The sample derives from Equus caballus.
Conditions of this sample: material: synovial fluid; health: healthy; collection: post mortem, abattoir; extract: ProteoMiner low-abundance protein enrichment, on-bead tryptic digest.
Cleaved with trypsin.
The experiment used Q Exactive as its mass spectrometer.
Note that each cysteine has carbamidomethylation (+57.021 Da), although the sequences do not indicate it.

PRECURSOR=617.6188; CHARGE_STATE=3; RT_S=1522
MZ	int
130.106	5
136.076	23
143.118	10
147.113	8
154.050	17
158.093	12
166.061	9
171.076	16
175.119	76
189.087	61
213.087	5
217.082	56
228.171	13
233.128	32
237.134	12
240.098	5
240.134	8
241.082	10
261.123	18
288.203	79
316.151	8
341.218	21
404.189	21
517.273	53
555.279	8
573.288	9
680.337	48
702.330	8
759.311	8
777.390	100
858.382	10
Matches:
* SEVKEEQEDPYLNDR (0.99)
PTMs: none
Calculated mass: 1849.8330 Da
Explained intensity: 72%
Bonds covered: 9 of 14
From protein: Fibulin-1 (FBLN1, A0A3Q2GXX5)
Position in protein: 167-181
Species: Equus caballus
Measured neutral mass: 1849.835 Da
Peptide ends: one end was not made by the enzyme
Residues whose order the peaks leave open: S1-E2, K4-E5, Q7-D9, N13-D14
Peaks accounted for:
136.076 → imm. Y
158.093 → y1-NH3+
175.119 → y1+
189.087 → a2+
213.087 → int. DP
217.082 → b2+
228.171 → int. VK
233.128 → int. PY-CO
261.123 → int. PY
316.151 → b3+
404.189 → y3+
517.273 → y4+
555.279 → b5-H2O+
573.288 → b5+
680.337 → y5+
702.330 → b6+
777.390 → y6+